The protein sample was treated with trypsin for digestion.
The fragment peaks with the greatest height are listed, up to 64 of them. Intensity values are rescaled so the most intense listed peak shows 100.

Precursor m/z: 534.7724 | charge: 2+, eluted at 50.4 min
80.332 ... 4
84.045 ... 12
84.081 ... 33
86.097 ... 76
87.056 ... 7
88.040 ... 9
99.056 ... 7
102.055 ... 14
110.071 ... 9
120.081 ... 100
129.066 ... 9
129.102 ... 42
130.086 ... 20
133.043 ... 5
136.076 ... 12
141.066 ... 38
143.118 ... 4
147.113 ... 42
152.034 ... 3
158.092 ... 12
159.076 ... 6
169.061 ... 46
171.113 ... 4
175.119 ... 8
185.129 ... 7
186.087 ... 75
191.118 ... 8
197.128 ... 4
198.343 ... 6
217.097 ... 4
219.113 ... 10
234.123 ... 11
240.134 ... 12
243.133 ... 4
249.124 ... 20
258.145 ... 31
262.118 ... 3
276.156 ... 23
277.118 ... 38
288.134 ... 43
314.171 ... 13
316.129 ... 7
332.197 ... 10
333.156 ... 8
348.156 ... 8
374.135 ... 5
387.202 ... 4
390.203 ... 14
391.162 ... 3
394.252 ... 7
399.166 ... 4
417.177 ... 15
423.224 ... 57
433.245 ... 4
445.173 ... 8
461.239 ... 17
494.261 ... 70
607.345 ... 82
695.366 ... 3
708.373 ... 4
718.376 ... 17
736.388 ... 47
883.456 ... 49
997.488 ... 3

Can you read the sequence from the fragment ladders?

The precursor ion at m/z 534.7724 carries charge 2+, so its neutral mass is 1067.530 Da.

Reading the y ions from the C-terminus, with water plus a proton (19.018) as the start:
y1 147.113: +128.095 = K
y2 276.156: +129.043 = E
y3 423.224: +147.068 = F
y4 494.261: +71.037 = A
y5 607.345: +113.084 = L/I
y6 736.388: +129.043 = E
y7 883.456: +147.068 = F
End of the y ladder to MH+: 185.08 = possibly A + N, or G + Q

b series read N-terminus first; origin at a proton (1.007):
b2 186.087: +185.080 = possibly A + N, or G + Q
b3 333.156: +147.069 = F

Combined: {185.080}FELAFEK. These steps give only the mass of each gap. I and L are not distinguished.

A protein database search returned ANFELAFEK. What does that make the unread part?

Gap 185.080 -> AN (185.080)
Whole peptide: calculated 1067.529 Da, measured 1067.530.

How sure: 0.99
Annotation: 84.045 is imm. E-H2O; 84.081 is imm. K-NH3; 86.097 is imm. L/I; 87.056 is imm. N; 102.055 is imm. E; 120.081 is imm. F; 129.102 is y1-H2O; 130.086 is y1-NH3; 147.113 is y1; 158.092 is a2; 169.061 is b2-NH3; 185.129 is int(LA); 186.087 is b2; 191.118 is int(AF-CO); 219.113 is int(AF); 234.123 is int(NF-CO); 243.133 is int(EL); 249.124 is int(FE-CO); 258.145 is y2-H2O; 262.118 is int(NF); 276.156 is y2; 277.118 is int(FE); 314.171 is int(ELA); 316.129 is b3-NH3; 332.197 is int(LAF); 333.156 is b3; 348.156 is int(AFE); 390.203 is int(FEL); 391.162 is int(NFE); 423.224 is y3; 445.173 is b4-NH3; 461.239 is int(FELA); 494.261 is y4; 607.345 is y5; 718.376 is y6-H2O; 736.388 is y6; 883.456 is y7